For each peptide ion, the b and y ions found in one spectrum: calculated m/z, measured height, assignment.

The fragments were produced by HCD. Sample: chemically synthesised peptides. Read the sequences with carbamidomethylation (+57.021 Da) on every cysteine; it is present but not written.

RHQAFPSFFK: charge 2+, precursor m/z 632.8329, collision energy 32
971.499=9999 "y_8"
640.331=9501 "b_5"
147.113=8998 "y_1"
294.181=8700 "y_2"
625.334=5000 "y_5"
824.416=5000 "b_7"
1118.553=3701 "b_9"
412.712=3100 "b_7++"
493.263=2199 "b_4"
320.669=1700 "b_5++"
441.250=1600 "y_3"
528.282=1100 "y_4"
486.246=600 "b_8++"
369.196=500 "b_6++"
843.440=500 "y_7"
554.782=400 "y_9++"
772.403=400 "y_6"

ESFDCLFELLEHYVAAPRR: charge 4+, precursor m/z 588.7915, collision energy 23
663.672=9999 "y_16+++"
534.291=8998 "y_13+++"
625.330=7499 "y_15+++"
571.986=6201 "y_14+++"
712.695=3999 "y_17+++"
485.272=2400 "y_8++"
800.933=1700 "y_13++"
727.399=1400 "y_12++"
662.878=1100 "y_11++"
442.254=800 "y_11+++"
606.336=800 "y_10++"
857.475=700 "y_14++"
404.560=600 "y_10+++"
549.794=500 "y_9++"
741.705=500 "y_18+++"
217.082=400 "b_2"
366.865=200 "y_9+++"
937.491=200 "y_15++"

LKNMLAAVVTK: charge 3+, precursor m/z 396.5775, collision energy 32
248.160=9999 "y_2"
347.229=6699 "y_3"
588.372=5600 "y_6"
517.334=4599 "y_5"
446.297=3501 "y_4"
147.113=3000 "y_1"
487.270=2700 "b_4"
356.229=1800 "b_3"
242.186=1200 "b_2"
600.354=600 "b_5"
671.391=500 "b_6"
701.456=400 "y_7"
742.428=400 "b_7"
223.652=300 "y_4++"
244.138=300 "b_4++"

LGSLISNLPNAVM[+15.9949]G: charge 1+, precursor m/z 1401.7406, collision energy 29
604.276=9999 "y_6"
798.472=1700 "b_8"
717.360=1500 "y_7"
685.388=800 "b_7"
1080.605=700 "b_11"
1179.673=600 "b_12"
918.435=500 "y_9"
223.075=400 "y_2"
371.229=300 "b_4"
393.180=300 "y_4"
322.143=200 "y_3"
484.313=200 "b_5"
831.403=200 "y_8"
1009.568=200 "b_10"
1031.519=200 "y_10"
1326.709=200 "b_13"
258.145=100 "b_3"
895.525=100 "b_9"

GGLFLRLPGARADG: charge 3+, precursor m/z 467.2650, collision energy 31
586.830=9999 "y_11++"
513.296=4799 "y_10++"
643.316=1000 "y_7"
456.754=900 "y_9++"
228.134=600 "b_3"
322.162=600 "y_7++"
546.263=600 "y_6"
644.388=400 "b_6"
756.400=300 "y_8"
115.050=100 "b_2"

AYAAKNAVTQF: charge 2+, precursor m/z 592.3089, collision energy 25
789.425=9999 "b_8"
235.108=6000 "b_2"
949.510=6000 "y_9"
306.145=3999 "b_3"
395.193=3999 "y_3"
890.473=3999 "b_9"
166.086=1999 "y_1"
294.145=1999 "y_2"
690.357=1999 "b_7"

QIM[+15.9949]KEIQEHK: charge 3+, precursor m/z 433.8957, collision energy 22
529.769=9999 "y_8++"
541.273=5000 "y_4"
577.287=5000 "b_9++"
413.214=3332 "y_3"
586.311=3332 "y_9++"
147.113=1666 "y_1"
284.172=1666 "y_2"
327.682=1666 "y_5++"

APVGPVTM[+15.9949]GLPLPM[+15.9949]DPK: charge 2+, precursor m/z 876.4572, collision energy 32
244.166=9999 "y_2"
603.281=6801 "y_5"
813.417=5400 "y_7"
939.497=2199 "b_10"
169.097=1999 "b_2"
325.187=1800 "b_4"
983.523=1800 "y_9"
1149.634=1600 "b_12"
521.308=1300 "b_6"
714.367=1000 "y_13++"
840.939=1000 "y_16++"
742.878=900 "y_14++"
1231.606=900 "y_11"
268.166=800 "b_3"
147.113=700 "y_1"
359.193=700 "y_3"
1508.749=700 "b_15"
622.356=600 "b_7"
1130.558=600 "y_10"
769.391=500 "b_8"
1427.727=500 "y_13"
1484.749=400 "y_14"
716.365=300 "y_6"
826.413=300 "b_9"
926.502=300 "y_8"
616.307=200 "y_11++"
1583.817=200 "y_15"
792.412=100 "y_15++"
1330.675=100 "y_12"

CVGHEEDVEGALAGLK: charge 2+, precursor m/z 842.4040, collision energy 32
317.218=9999 "y_3"
388.255=9057 "y_4"
147.113=8236 "y_1"
454.187=6235 "b_4"
583.229=4707 "b_5"
1101.579=4587 "y_11"
629.398=4470 "y_7"
1230.621=4353 "y_12"
260.197=3764 "y_2"
758.441=3530 "y_8"
501.340=3410 "y_5"
1183.468=3410 "b_11"
712.272=3176 "b_6"
712.854=3059 "y_14++"
857.509=2942 "y_9"
260.106=2470 "b_2"
972.536=2470 "y_10"
317.128=2353 "b_3"
592.238=2235 "b_11++"
926.367=2235 "b_8"
556.719=2118 "b_10++"
684.344=2118 "y_13++"
827.299=1765 "b_7"
1055.410=1294 "b_9"
572.377=1059 "y_6"
528.209=941 "b_9++"
1112.431=706 "b_10"
1296.552=588 "b_12"

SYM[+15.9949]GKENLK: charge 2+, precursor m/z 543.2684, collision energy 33
688.399=9999 "y_6"
835.434=7099 "y_7"
418.221=6801 "y_7++"
147.113=6699 "y_1"
251.103=4499 "b_2"
499.752=3000 "y_8++"
503.282=2400 "y_4"
631.377=1500 "y_5"
398.138=1200 "b_3"
374.240=1100 "y_3"
260.197=1000 "y_2"
826.340=1000 "b_7"
712.297=900 "b_6"

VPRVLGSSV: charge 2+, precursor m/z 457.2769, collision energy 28
796.468=9999 "b_8"
709.436=8998 "b_7"
205.118=7997 "y_2"
814.478=6801 "y_8"
118.086=5698 "y_1"
622.404=4199 "b_6"
565.382=3701 "b_5"
407.743=2300 "y_8++"
717.425=1500 "y_7"
398.737=900 "b_8++"
452.298=900 "b_4"
353.230=800 "b_3"
292.150=400 "y_3"
355.221=400 "b_7++"
197.128=300 "b_2"
311.705=200 "b_6++"
462.256=200 "y_5"
283.195=100 "b_5++"
561.324=100 "y_6"